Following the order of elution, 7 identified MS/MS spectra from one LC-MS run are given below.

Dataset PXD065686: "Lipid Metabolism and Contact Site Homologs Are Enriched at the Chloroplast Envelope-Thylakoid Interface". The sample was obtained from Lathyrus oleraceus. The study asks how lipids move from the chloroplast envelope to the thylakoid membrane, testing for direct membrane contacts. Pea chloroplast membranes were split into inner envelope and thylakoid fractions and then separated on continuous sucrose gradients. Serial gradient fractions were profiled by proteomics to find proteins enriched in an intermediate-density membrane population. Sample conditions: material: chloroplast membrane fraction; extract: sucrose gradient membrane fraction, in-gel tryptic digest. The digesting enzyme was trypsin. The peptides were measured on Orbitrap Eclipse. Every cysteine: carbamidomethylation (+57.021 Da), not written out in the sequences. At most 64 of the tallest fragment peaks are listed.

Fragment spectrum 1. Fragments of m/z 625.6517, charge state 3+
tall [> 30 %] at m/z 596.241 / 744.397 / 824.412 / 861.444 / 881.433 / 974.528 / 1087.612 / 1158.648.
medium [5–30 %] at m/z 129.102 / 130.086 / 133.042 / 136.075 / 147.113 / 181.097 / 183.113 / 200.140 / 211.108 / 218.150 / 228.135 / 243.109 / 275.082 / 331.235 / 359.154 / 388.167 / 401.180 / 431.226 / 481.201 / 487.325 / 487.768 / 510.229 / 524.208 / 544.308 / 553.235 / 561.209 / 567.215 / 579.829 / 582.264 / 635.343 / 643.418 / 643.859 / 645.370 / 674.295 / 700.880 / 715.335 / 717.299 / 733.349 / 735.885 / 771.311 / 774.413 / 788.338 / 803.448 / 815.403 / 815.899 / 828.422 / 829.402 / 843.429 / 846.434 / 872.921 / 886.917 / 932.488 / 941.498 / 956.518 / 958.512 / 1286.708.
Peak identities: 129.102 [y1-H2O]; 130.086 [y1-NH3]; 133.042 [imm. C(cam)]; 147.113 [y1]; 200.140 [a2]; 211.108 [b2-NH3]; 228.135 [b2]; 243.109 [internal NQ]; 275.082 [internal NC]; 388.167 [b3]; 401.180 [internal SNQA]; 431.226 [y7++]; 487.768 [y8++]; 544.308 [y9++]; 579.829 [y10++]; 635.343 [y11-NH3++]; 643.859 [y11++]; 645.370 [y5]; 700.880 [y12++]; 717.299 [b6]; 735.885 [y13-NH3++]; 744.397 [y13++]; 771.311 [b7-NH3]; 774.413 [y6]; 788.338 [b7]; 815.403 [y14-H2O++]; 815.899 [y14-NH3++]; 824.412 [y14++]; 843.429 [y7-H2O]; 861.444 [y7]; 872.921 [y15-NH3++]; 881.433 [y15++]; 956.518 [y8-H2O]; 974.528 [y8]; 1087.612 [y9]; 1158.648 [y10]; 1286.708 [y11]
Proposed sequence: LNCSNQAILSENRLDK
Confidence: 99%
Not ruled out: none in contention

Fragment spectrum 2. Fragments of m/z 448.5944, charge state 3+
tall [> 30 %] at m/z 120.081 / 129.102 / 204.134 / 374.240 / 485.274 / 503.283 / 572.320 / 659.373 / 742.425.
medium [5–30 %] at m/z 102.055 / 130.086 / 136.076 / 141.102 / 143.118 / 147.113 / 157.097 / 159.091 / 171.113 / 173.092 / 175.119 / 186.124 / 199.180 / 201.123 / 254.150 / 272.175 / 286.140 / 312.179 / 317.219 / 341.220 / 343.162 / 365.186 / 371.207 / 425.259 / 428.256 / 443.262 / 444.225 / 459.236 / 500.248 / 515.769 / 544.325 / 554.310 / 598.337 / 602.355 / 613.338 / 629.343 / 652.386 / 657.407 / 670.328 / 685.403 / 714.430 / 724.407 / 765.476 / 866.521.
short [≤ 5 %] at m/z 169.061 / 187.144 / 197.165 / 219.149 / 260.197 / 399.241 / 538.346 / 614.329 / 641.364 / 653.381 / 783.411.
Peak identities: 102.055 [imm. E]; 129.102 [y1-H2O]; 130.086 [y1-NH3]; 143.118 [internal GI-CO]; 147.113 [y1]; 157.097 [internal GV]; 159.091 [imm. W]; 171.113 [internal GI]; 186.124 [y2-H2O]; 201.123 [internal IS]; 204.134 [y2]; 286.140 [internal GVE]; 317.219 [y3]; 343.162 [internal GVEG]; 374.240 [y4]; 444.225 [internal WISG]; 485.274 [y5-H2O]; 503.283 [y5]; 544.325 [a5]; 554.310 [b5-H2O]; 572.320 [b5]; 602.355 [y6]; 641.364 [y7-H2O]; 657.407 [a6]; 659.373 [y7]; 685.403 [b6]; 714.430 [a7]; 742.425 [b7]
Proposed sequence: KWISGIGVEGIGK
Confidence: 99%
Not ruled out: none in contention

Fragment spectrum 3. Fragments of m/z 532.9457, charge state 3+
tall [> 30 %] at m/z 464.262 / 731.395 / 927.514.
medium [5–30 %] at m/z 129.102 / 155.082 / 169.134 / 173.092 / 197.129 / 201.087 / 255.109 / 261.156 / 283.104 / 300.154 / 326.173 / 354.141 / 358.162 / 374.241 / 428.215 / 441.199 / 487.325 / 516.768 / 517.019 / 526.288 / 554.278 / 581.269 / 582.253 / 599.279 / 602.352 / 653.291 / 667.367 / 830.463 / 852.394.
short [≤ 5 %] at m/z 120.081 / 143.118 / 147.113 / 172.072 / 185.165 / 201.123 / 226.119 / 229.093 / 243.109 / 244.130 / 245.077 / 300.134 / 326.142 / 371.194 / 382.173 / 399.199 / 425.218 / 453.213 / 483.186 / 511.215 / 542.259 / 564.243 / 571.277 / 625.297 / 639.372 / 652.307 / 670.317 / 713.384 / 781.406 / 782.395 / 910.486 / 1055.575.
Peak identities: 129.102 [y1-H2O]; 147.113 [y1]; 169.134 [internal PV-CO]; 172.072 [internal GN]; 173.092 [a2]; 197.129 [internal PV]; 201.087 [b2]; 226.119 [internal GAP]; 229.093 [internal GNG]; 243.109 [internal AGN]; 244.130 [y2-NH3]; 245.077 [internal ED]; 261.156 [y2]; 300.154 [b3]; 326.173 [internal PVE]; 358.162 [internal EDI]; 371.194 [b4]; 374.241 [y3]; 428.215 [b5]; 441.199 [internal PVED]; 464.262 [y8++]; 487.325 [y4]; 542.259 [b6]; 581.269 [b7-H2O]; 582.253 [b7-NH3]; 599.279 [b7]; 602.352 [y5]; 652.307 [b8-H2O]; 653.291 [b8-NH3]; 667.367 [internal PVEDIL]; 670.317 [b8]; 713.384 [y6-H2O]; 731.395 [y6]; 830.463 [y7]; 910.486 [y8-NH3]; 927.514 [y8]; 1055.575 [y10]
Proposed sequence: AEVAGNGAPVEDILNK
Confidence: 99%
Not ruled out: none in contention

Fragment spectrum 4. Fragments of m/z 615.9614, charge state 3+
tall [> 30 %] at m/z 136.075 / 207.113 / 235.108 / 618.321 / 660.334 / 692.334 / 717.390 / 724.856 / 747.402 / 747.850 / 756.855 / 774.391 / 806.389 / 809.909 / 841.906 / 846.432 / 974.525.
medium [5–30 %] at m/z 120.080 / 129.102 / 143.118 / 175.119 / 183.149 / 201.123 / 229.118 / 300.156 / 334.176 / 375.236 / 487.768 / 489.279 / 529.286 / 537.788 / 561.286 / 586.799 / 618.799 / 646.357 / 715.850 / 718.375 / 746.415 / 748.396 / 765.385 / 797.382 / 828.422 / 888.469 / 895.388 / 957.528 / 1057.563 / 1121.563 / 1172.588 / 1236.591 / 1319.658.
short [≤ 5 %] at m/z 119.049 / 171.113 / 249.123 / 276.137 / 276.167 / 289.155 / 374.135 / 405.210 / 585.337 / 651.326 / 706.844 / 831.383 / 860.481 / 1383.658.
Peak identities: 120.080 [imm. F]; 136.075 [imm. Y]; 143.118 [internal AV-CO]; 171.113 [internal AV]; 175.119 [y1]; 201.123 [internal SL]; 207.113 [a2]; 229.118 [internal VE]; 235.108 [b2]; 276.137 [internal M(ox)K]; 300.156 [internal AVE]; 334.176 [b3]; 375.236 [y3]; 487.768 [y8++]; 489.279 [y4]; 529.286 [y9-CH4SO++]; 561.286 [y9++]; 586.799 [y10-CH4SO++]; 618.321 [y5]; 618.799 [y10++]; 660.334 [y11-CH4SO++]; 692.334 [y11++]; 717.390 [y6]; 724.856 [y12-CH4SO++]; 747.850 [y12-H2O++]; 756.855 [y12++]; 774.391 [y13-CH4SO++]; 797.382 [y13-H2O++]; 806.389 [y13++]; 809.909 [y14-CH4SO++]; 828.422 [y7-H2O]; 841.906 [y14++]; 846.432 [y7]; 974.525 [y8]; 1057.563 [y9-CH4SO]; 1121.563 [y9]; 1172.588 [y10-CH4SO]; 1236.591 [y10]; 1319.658 [y11-CH4SO]; 1383.658 [y11]
Proposed sequence: YAVEFDM(ox)KEVENSLR
Confidence: 99%
Not ruled out: none in contention

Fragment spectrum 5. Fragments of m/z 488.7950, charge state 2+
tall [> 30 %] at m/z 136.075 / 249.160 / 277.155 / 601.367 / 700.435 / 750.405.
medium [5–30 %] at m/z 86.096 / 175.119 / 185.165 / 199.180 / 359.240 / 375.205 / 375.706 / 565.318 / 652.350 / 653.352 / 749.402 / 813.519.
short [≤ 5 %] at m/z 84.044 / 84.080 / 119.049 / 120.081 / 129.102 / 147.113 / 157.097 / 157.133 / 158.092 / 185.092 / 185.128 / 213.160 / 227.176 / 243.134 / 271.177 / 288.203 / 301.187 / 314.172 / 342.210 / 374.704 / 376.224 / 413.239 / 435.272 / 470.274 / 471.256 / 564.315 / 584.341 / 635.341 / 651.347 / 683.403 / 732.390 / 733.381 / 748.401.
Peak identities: 84.044 [imm. E-H2O]; 86.096 [imm. L/I]; 136.075 [imm. Y]; 157.133 [internal AL-CO]; 158.092 [y1-NH3]; 175.119 [y1]; 185.128 [internal AL]; 185.165 [internal LV-CO]; 213.160 [internal LV]; 243.134 [internal IE]; 249.160 [a2]; 271.177 [y2-NH3]; 277.155 [b2]; 288.203 [y2]; 301.187 [y5++]; 314.172 [internal IEA]; 342.210 [y3-NH3]; 359.240 [y3]; 376.224 [b3]; 413.239 [internal VIEA]; 470.274 [y4-H2O]; 471.256 [y4-NH3]; 584.341 [y5-NH3]; 601.367 [y5]; 683.403 [y6-NH3]; 700.435 [y6]; 813.519 [y7]
Proposed sequence: YLVIEALR
Confidence: 99%
Not ruled out: none in contention

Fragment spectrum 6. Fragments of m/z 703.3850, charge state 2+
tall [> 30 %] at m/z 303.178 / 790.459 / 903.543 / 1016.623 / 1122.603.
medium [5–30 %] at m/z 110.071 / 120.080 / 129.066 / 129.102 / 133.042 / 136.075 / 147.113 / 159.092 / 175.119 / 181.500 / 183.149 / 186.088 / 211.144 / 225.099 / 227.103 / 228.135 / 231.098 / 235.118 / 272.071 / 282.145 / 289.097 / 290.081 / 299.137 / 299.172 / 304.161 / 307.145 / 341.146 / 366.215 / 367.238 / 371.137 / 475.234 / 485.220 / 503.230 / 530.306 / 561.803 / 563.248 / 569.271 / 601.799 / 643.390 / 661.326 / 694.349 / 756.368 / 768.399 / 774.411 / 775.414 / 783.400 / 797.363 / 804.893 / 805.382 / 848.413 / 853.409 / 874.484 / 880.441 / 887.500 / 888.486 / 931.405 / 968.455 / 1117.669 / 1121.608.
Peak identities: 120.080 [imm. F]; 129.066 [b2]; 133.042 [imm. C(cam)]; 175.119 [y1]; 289.097 [b3]; 475.234 [a5]; 485.220 [b5-H2O]; 503.230 [b5]; 530.306 [y4]; 643.390 [y5]; 790.459 [y6]; 903.543 [y7]; 1016.623 [y8]; 1117.669 [y9]
Proposed sequence: AGCTLIFLNQIR
Confidence: 99%
Not ruled out: none in contention
Probably co-isolated: QGLLCGADGLPHLIVSGDQR, 3+, precursor 702.70. Ions: 186.088 [b2]; 299.172 [b3]; 303.178 [y2]; 661.326 [y6]; 774.411 [y7]; 887.500 [y8]; 1121.608 [y10]

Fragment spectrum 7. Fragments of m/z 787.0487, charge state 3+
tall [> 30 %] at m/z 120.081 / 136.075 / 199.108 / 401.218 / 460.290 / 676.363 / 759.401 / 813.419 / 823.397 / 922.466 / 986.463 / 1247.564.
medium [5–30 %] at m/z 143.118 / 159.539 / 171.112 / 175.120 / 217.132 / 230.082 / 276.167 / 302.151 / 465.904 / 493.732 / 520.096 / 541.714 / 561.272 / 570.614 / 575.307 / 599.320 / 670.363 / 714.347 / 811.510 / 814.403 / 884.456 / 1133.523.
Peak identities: 120.081 [imm. F]; 136.075 [imm. Y]; 143.118 [internal VA-CO]; 171.112 [internal VA]; 175.120 [y1]; 199.108 [internal PT]; 276.167 [y2]; 302.151 [internal PFG]; 401.218 [internal PFGV]; 460.290 [y4]; 493.732 [y8++]; 575.307 [y5]; 599.320 [internal PTPFGV]; 676.363 [y6]; 714.347 [b7]; 759.401 [y7-CH4SO]; 813.419 [b8]; 814.403 [y14-H2O++]; 823.397 [y7]; 884.456 [b9]; 922.466 [y8-CH4SO]; 986.463 [y8]; 1133.523 [y9]; 1247.564 [y10]
Proposed sequence: VDPTPFGVAVENFYM(ox)TDAITR
Confidence: 99%
Not ruled out: none in contention